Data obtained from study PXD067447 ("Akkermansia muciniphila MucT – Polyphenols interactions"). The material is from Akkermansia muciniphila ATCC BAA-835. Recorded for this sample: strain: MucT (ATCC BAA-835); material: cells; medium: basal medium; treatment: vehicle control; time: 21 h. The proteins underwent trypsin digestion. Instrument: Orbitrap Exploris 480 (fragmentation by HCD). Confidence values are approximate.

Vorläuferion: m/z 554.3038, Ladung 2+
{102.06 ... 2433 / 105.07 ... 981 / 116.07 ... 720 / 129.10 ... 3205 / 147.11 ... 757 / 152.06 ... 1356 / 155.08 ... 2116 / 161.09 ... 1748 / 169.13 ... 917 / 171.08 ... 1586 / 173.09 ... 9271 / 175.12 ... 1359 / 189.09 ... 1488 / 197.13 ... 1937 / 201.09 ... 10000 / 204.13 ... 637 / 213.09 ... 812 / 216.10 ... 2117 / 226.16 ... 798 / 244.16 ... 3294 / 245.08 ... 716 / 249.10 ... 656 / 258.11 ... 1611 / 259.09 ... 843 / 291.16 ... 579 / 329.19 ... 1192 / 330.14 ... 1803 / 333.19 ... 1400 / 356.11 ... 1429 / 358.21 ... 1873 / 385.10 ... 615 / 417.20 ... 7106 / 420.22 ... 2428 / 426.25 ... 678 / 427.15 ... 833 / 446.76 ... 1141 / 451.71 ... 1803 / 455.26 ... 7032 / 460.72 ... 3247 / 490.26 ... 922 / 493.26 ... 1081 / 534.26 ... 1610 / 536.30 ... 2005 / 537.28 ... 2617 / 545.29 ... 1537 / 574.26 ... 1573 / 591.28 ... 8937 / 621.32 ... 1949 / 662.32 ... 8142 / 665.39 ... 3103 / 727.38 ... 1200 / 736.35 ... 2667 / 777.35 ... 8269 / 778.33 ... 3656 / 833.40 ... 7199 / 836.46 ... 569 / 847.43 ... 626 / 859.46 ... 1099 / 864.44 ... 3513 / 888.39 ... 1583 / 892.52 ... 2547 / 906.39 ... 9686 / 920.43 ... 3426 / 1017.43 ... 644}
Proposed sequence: SQNIGARHPK 0.90
Formula: C46H78N18O14
Calculated mass: 1106.5945 Da
Precursor mass error: -1.3 ppm
Explained intensity: 15%
Protein: Capsular exopolysaccharide family (Amuc_1413, B2UKW3)
Location: 300-309
Measured neutral mass: 1106.593 Da
Fragment assignments:
ion	m/z
y(1)-H2O	129.10
y(1)	147.11
b(2)	216.10
y(2)-H2O	226.16
y(2)	244.16
b(3)	330.14
y(8)(2+)	446.76
y(6)	665.39
b(7)	727.38
b(8)-NH3	847.43
b(8)	864.44
y(8)	892.52
Likely interfering peptide: AEEDAGNSGTR, charge 2, m/z 553.74; its peaks: y(1) 175.12, b(2) 201.09, y(3) 333.19, y(4) 420.22, y(5) 534.26, y(6) 591.28, y(7) 662.32, y(8) 777.35, y(9) 906.39